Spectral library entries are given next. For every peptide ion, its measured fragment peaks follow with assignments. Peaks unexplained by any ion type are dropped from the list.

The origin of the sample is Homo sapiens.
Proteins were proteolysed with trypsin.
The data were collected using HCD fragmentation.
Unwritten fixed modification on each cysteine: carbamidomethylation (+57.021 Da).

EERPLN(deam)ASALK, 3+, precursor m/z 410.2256
112.089	2	immonium R-NH3
129.104	13	y1-H2O
130.088	11	y1-NH3
131.083	3	int(AS-CO)
141.068	2	int(AS-H2O)
147.114	20	y1
159.078	8	int(AS)
187.074	4	int(N(deam)A)
199.098	3	b3-H2O++
209.639	2	y4++
212.105	6	int(ASA-H2O)
230.116	4	int(ASA)
241.083	3	b2-H2O
242.189	3	y2-H2O
247.624	2	b4-H2O++
256.095	4	int(N(deam)AS-H2O)
260.200	16	y2
274.107	2	int(N(deam)AS)
326.175	7	int(PLN(deam))
331.238	14	y3
343.202	2	int(ASAL)
345.144	4	int(N(deam)ASA)
397.187	100	b3-H2O
415.200	4	b3
418.271	29	y4
471.300	3	y5-H2O
482.278	3	int(RPLN(deam))
485.792	4	y9++
489.309	23	y5
494.241	20	b4-H2O
550.318	2	y10++
586.327	5	y6-H2O
604.337	24	y6
607.327	24	b5-H2O
717.423	2	y7
722.354	42	b6-H2O
740.366	4	b6
793.391	5	b7-H2O
Estimated confidence: very strong, 99%

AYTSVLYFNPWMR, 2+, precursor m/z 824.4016
136.075	18	immonium Y
159.111	3	int(SV-CO)
175.118	13	y1
187.107	3	int(SV)
207.112	26	a2
235.107	30	b2
318.143	5	b3-H2O
336.154	7	b3
405.173	18	b4-H2O
504.241	23	b5-H2O
589.290	33	y4
635.333	6	b6
703.339	26	y5
850.401	62	y6
1013.463	100	y7
1126.545	89	y8
1225.607	15	y9
1312.647	17	y10
1313.649	18	y10 M+1
Estimated confidence: very strong, 99%